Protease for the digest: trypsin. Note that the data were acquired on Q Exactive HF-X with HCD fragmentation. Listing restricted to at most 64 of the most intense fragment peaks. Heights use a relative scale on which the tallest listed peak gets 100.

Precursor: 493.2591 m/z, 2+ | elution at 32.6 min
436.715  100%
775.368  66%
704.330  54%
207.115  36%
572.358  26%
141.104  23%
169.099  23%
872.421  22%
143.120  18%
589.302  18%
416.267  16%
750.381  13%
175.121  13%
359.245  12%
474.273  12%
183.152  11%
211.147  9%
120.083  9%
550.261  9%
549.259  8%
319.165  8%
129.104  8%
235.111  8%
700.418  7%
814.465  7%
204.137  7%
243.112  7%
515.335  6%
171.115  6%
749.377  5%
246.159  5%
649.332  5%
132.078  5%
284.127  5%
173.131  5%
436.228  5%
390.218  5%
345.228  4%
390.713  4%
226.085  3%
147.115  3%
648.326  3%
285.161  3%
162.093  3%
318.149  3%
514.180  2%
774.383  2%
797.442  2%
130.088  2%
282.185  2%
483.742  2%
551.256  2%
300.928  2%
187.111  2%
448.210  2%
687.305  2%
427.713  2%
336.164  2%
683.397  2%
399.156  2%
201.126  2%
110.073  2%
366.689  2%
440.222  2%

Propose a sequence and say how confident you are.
{"IPAN[Deamidated]DDAIR": 0.99}

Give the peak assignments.
141.10 (internal-PA-CO) | 169.10 (internal-PA) | 175.12 (y1) | 183.15 (a2) | 211.15 (b2) | 282.19 (b3) | 284.13 (internal-PAN[Deamidated]) | 359.25 (y3) | 399.16 (internal-PAN[Deamidated]D) | 427.71 (y8-H2O^2) | 436.72 (y8^2) | 474.27 (y4) | 589.30 (y5) | 687.31 (y6-NH3) | 704.33 (y6) | 775.37 (y7) | 872.42 (y8)

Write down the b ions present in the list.
b2 and b3.

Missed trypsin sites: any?
Missed cleavages: none.

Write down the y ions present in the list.
y1, y3, y4, y5, y6, y7 and y8.